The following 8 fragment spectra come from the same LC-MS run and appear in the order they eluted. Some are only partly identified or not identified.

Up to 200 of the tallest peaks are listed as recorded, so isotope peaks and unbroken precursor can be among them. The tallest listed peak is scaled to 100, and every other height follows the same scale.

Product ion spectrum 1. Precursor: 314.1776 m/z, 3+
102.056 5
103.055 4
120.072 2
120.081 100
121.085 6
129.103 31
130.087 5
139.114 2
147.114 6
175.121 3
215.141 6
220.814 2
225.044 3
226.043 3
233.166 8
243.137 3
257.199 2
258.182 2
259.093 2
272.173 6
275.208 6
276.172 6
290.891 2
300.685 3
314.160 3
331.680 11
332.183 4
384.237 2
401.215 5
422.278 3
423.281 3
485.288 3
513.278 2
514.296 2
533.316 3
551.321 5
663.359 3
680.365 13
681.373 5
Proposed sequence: none found

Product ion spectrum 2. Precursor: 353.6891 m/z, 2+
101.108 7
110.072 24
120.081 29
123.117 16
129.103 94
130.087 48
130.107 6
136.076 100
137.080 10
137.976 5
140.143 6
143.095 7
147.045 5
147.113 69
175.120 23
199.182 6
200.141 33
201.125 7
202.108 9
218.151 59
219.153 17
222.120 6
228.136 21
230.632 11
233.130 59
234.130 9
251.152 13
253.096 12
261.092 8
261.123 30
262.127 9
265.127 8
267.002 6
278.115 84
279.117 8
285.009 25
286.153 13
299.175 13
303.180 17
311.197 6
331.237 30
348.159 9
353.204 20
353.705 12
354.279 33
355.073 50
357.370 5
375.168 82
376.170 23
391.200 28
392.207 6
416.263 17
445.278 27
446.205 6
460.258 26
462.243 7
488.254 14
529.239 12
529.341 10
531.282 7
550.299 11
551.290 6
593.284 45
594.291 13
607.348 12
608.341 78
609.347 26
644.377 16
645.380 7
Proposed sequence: no confident match

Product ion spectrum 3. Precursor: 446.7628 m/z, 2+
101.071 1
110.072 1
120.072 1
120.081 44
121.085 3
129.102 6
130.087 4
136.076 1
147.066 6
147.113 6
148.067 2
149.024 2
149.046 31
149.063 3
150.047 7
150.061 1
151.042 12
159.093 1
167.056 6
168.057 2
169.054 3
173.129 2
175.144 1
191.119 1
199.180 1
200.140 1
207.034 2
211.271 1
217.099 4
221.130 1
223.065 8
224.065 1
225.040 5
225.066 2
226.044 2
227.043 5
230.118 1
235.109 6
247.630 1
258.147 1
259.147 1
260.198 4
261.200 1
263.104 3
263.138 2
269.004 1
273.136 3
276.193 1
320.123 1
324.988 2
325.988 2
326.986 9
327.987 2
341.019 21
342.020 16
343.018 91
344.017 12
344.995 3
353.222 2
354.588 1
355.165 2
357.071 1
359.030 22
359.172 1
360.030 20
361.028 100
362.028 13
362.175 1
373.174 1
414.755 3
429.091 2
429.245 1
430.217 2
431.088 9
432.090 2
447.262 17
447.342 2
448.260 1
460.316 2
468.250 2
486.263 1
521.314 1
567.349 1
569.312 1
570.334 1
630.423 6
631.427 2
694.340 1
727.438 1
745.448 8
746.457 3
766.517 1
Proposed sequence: KEVEFLK
Match probability: 35%
Other candidates: none of these, probability 65%
Peaks accounted for:
imm(F)	120.081
y1	147.113
y1-H2O	129.102
y1-NH3	130.087
y2	260.198
imm(F) isotope	121.085
b4-H2O	468.250
b2	258.147
y2 isotope	261.200
b4	486.263

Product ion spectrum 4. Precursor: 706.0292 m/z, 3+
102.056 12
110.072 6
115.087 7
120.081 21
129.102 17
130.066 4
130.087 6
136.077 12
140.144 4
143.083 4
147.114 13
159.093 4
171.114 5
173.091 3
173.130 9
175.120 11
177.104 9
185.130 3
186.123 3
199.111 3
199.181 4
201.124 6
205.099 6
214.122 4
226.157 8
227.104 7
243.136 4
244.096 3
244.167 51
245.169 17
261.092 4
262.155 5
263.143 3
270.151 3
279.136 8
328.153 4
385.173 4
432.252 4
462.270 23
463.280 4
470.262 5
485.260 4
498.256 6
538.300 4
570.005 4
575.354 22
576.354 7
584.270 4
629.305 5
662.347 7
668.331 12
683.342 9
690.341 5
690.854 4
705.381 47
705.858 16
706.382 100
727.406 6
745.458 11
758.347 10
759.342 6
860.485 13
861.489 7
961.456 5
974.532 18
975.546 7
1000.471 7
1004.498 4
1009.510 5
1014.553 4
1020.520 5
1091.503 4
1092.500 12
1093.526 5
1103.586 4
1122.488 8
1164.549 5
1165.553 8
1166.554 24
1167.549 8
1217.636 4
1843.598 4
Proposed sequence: unassigned

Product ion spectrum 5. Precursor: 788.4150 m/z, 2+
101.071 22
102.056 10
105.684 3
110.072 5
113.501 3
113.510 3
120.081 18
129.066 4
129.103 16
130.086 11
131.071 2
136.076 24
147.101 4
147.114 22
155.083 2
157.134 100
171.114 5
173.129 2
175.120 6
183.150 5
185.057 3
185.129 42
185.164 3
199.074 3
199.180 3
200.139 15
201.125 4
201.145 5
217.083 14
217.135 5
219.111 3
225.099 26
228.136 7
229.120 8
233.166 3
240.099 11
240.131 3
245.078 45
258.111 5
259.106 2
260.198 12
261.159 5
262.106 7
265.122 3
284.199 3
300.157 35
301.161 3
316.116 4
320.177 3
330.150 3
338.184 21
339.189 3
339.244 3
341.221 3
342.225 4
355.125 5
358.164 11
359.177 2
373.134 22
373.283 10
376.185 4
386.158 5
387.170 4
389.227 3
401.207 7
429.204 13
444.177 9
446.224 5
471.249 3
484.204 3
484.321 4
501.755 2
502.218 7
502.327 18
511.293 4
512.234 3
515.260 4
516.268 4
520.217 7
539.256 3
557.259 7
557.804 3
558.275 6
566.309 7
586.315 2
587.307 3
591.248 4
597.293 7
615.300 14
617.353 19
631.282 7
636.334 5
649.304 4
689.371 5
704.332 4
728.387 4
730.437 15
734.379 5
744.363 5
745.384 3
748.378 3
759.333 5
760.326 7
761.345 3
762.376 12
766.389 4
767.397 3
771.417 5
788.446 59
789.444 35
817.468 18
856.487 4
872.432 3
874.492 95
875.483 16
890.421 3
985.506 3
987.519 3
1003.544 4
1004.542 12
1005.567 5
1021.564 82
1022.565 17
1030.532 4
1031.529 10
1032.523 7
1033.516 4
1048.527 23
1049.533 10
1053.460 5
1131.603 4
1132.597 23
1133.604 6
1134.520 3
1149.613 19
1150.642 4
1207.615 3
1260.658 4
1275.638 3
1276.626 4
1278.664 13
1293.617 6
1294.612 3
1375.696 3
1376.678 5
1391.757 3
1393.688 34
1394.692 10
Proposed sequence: QERIEM(+15.99)RDELLK
Match probability: 80%
Other candidates: none of these, probability 20%
Peaks accounted for:
y1	147.114
a1	101.071
y5	617.353
y4	502.327
y1-H2O	129.103
y2	260.198
b2-H2O	240.099
y1-NH3	130.086
y8-H2O	1031.529
imm(E)	102.056
y3	373.283
y8-H2O isotope	1032.523
b2	258.111
y7-CH4SO	856.487
y8-H2O++	516.268

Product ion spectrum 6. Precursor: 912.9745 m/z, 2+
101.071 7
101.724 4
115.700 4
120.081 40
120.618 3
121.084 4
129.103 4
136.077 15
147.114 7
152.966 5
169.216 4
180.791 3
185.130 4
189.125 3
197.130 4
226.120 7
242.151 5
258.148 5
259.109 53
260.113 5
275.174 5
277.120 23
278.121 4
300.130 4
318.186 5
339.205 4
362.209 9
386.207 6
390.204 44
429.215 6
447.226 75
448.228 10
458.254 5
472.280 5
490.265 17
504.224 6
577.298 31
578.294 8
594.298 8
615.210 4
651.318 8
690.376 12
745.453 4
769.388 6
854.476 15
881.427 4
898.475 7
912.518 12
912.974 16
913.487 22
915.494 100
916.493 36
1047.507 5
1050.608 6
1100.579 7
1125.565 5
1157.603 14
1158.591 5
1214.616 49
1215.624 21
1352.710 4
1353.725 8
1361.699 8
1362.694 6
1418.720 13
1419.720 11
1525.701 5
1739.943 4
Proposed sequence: unassigned

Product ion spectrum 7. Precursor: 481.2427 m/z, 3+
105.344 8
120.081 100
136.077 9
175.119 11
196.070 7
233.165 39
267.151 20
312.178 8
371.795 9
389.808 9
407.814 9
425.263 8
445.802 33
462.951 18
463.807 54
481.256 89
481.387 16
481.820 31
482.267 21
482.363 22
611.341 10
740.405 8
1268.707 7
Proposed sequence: FIFFM(+15.99)EWIHR
Match probability: 80%
Other candidates: none of these, probability 20%
Peaks accounted for:
imm(F)	120.081
a2	233.165
y1	175.119
y4	611.341
y3	425.263
y2	312.178

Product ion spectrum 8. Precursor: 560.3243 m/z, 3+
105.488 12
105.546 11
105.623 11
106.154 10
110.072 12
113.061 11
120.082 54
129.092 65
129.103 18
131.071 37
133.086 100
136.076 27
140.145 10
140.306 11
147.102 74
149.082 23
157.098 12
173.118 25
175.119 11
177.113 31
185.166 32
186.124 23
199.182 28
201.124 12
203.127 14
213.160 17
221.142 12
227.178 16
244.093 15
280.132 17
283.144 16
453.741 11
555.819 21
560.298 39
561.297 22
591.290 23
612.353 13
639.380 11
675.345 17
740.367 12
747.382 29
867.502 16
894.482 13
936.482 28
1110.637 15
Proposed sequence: ENVIISGVIDHLTLR
Match probability: 65%
Other candidates: none of these, probability 35%
Peaks accounted for:
y3-H2O++	186.124
y10++	555.819
y7	867.502
y10	1110.637
b2	244.093
y11++	612.353
imm(H)	110.072
y1	175.119

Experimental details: Origin (species): Saccharomyces cerevisiae. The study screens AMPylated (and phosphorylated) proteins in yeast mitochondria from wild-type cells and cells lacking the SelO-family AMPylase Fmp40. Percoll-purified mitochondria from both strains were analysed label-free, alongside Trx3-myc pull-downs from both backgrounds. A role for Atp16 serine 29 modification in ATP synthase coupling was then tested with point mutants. Conditions of this sample: material: mitochondria; genotype: wild type; method: Orbitrap Exploris 480, DDA positive mode. Digestion of the proteins employed trypsin. Fragmentation was carried out by HCD.